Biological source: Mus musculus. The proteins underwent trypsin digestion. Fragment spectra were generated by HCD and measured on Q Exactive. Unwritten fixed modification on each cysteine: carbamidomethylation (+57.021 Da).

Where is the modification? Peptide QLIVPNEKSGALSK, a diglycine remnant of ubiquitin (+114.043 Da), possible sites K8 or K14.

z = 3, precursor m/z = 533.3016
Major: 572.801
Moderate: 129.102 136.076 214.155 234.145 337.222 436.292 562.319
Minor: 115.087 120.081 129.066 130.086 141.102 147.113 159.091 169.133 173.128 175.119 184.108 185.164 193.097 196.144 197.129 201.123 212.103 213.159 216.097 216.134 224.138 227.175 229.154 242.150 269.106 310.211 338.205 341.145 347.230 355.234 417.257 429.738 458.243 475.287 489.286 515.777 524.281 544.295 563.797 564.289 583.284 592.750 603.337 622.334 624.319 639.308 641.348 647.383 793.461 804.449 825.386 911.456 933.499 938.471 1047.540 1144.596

With the modification at K8, the peptide reads QLIVPNEK[GG]SGALSK. Evidence: y1 at 147.113, y2 at 234.145 and y6 at 562.319. Fits K8. Does not fit K14.

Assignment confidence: 0.99
Interpreted peaks: GA internal (129.066); y1-H2O (129.102); y1-NH3 (130.086); y1 (147.113); VP-CO internal (169.133); PN-CO internal (184.108); IV-CO internal (185.164); VP internal (197.129); y4-NH3^2 (201.123); PN internal (212.103); IV internal (213.159); a2 (214.155); SGA internal (216.097); y2-H2O (216.134); b2-H2O (224.138); LI internal (227.175); y2 (234.145); b2 (242.150); IVP internal (310.211); b3-H2O (337.222); b3-NH3 (338.205); PNE internal (341.145); y3 (347.230); b3 (355.234); b4-H2O (436.292); y8-H2O^2 (458.243); y5 (475.287); y6 (562.319); y10-H2O^2 (563.797); y10-NH3^2 (564.289); y10^2 (572.801); PNEK[GG] internal (583.284); y11^2 (622.334); b6-H2O (647.383); y7 (804.449); y8 (933.499); y9 (1047.540); y10 (1144.596)